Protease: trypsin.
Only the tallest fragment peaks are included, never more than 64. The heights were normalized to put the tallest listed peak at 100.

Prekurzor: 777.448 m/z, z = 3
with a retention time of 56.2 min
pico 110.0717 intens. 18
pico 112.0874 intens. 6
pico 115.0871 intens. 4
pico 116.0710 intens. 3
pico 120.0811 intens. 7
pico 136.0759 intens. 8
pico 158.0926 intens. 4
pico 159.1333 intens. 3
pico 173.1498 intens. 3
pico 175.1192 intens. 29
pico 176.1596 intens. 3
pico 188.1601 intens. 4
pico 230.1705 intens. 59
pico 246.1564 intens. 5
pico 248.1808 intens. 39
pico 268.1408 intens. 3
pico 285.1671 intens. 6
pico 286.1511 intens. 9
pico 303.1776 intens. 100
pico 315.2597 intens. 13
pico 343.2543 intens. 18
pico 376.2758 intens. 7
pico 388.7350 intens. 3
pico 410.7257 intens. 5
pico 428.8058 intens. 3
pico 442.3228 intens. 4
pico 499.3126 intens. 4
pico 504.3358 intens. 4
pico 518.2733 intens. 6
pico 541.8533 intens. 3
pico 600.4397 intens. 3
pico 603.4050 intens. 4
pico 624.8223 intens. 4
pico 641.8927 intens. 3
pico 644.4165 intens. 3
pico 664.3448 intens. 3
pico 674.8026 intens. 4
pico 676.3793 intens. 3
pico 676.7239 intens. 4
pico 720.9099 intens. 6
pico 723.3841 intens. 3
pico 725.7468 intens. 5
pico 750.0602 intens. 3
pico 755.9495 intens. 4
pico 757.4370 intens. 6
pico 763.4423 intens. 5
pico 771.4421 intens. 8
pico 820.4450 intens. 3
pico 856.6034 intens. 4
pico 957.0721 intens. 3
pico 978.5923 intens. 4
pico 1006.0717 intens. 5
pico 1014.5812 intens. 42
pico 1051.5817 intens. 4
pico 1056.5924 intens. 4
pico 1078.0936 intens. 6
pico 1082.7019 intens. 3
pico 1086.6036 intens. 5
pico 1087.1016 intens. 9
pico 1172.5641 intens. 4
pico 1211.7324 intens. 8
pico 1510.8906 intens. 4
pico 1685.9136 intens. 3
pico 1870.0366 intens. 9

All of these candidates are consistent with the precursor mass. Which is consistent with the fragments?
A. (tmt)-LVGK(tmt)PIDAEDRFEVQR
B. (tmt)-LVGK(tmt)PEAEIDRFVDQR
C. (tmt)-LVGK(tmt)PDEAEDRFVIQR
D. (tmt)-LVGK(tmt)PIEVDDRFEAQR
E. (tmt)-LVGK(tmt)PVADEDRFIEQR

B, sequence (tmt)-LVGK(tmt)PEAEIDRFVDQR. In terms of matched b and y ions, the counts are 7 for A, 17 for B, 7 for C, 7 for D and 7 for E.

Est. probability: 99%
Assigned peaks: 175.1192 = y1, 303.1776 = y2, 664.3448 = y5, 820.4450 = y6, 410.7257 = y6++, 624.8223 = y10++, 343.2543 = b1, 442.3228 = b2, 856.6034 = b4, 428.8058 = b4++, 1082.7019 = b6, 541.8533 = b6++, 641.8927 = b8++, 1510.8906 = b10, 755.9495 = b10++, 957.0721 = b13++, 1014.5812 = b14++, 158.0926 = y1-NH3, 285.1671 = y2-H2O, 286.1511 = y2-NH3, 1006.0717 = b14-NH3++, 315.2597 = a1, 771.4421 = parent-H2O+++, 518.2733 = internal DRFV, 112.0874 = imm(R-NH3), 120.0811 = imm(F), 230.1705 = cleaved tag